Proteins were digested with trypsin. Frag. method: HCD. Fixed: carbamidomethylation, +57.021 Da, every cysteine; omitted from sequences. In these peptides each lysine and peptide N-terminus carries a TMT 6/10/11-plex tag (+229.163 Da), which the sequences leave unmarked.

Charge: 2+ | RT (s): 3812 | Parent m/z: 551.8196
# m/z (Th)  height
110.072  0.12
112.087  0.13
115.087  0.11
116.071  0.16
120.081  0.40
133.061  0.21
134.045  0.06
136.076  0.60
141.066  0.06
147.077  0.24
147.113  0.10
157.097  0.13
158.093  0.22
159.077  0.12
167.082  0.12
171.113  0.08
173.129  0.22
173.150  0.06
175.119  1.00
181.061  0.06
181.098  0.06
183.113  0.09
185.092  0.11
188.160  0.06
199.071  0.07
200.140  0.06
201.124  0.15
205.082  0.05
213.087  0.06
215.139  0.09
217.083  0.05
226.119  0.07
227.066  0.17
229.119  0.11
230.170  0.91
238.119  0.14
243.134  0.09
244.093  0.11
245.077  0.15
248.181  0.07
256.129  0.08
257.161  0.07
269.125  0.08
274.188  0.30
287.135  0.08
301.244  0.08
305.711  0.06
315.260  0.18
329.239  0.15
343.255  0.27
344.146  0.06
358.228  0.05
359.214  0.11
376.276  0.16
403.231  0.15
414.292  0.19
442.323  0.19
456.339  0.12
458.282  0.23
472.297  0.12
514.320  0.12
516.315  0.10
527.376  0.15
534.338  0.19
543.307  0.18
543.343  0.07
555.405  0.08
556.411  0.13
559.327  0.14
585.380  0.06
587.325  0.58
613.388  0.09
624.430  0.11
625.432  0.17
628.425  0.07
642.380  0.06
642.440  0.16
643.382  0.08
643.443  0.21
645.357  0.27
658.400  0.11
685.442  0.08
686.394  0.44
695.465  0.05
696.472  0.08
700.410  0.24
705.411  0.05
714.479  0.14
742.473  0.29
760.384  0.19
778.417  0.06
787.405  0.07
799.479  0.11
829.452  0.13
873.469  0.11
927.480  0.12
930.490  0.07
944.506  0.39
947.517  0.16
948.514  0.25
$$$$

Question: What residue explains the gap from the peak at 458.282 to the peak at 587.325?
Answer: Taking the difference yields 129.043, in agreement with glutamate (E), residue mass 129.043.

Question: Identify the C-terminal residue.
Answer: Arginine, R.

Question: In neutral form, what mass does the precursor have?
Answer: From (m/z − 1.00728) × 2 we get 1101.625 Da.

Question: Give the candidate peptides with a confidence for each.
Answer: LDEVIER, probability 85%; or IELDEVR, probability 10%

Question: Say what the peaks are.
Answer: imm(R-17) 112.09 | y(1)-17 158.09 | y(1) 175.12 | tag ion 230.17 | y(2)-17 287.14 | a(1) 315.26 | b(1) 343.26 | internal DEV 344.15 | b(2) 458.28 | y(4) 516.32 | prec-17(2+) 543.31 | a(3) 559.33 | b(3) 587.33 | y(5) 645.36 | a(4) 658.40 | b(4) 686.39 | y(6) 760.38 | b(5) 799.48

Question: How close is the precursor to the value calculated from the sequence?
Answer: Calculation gives m/z 551.8189, hence an error of +1.2 ppm.

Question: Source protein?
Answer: aldehyde dehydrogenase (NAD(+)) (Q4QPQ0), residues 476 to 482 (shared; other genes: 1).

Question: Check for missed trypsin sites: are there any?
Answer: It has none.

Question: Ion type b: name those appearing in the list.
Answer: b1, b2, b3, b4 and b5.